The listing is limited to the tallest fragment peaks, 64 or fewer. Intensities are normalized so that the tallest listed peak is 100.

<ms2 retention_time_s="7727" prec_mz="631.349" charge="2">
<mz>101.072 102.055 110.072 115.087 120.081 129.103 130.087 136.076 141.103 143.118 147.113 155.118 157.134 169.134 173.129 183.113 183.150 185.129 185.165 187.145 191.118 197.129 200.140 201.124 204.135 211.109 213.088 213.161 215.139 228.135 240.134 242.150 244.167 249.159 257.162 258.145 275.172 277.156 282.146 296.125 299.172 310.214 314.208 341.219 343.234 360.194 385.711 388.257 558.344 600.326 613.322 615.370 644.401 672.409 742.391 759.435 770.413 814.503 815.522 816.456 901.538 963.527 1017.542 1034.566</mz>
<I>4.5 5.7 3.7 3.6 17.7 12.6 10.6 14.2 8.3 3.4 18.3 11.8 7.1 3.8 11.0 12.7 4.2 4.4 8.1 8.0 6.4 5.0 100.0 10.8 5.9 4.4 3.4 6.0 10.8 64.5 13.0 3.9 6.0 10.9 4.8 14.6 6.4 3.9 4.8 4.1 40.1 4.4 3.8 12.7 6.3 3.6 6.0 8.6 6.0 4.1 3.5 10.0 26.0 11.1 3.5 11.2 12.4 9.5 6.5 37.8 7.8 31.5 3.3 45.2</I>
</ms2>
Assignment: NIAFGSGGGLLQK [0.99]
Modified residues: none; Monoisotopic mass: 1260.6826 Da; Matched intensity: 62%; Backbone bonds with an ion: 8 of 12; Source protein: Nicotinamide phosphoribosyltransferase (NAMPT, P43490); Order taken from the database: N1-I2, G7-L10
What each peak is: 101.072 = imm Q; 120.081 = imm F; 129.103 = y1-H2O; 130.087 = y1-NH3; 147.113 = y1; 157.134 = internal IA-CO; 185.129 = internal IA; 200.140 = a2; 211.109 = b2-NH3; 228.135 = b2; 242.150 = internal LQ; 257.162 = y2-H2O; 258.145 = y2-NH3; 275.172 = y2; 282.146 = b3-NH3; 299.172 = b3; 341.219 = internal GGLL; 388.257 = y3; 672.409 = y7; 759.435 = y8; 816.456 = y9; 963.527 = y10; 1017.542 = y11-NH3; 1034.566 = y11

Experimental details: Organism: Homo sapiens. Sample conditions: method: Q Exactive, LC-MS/MS. Note that fragmentation was by HCD.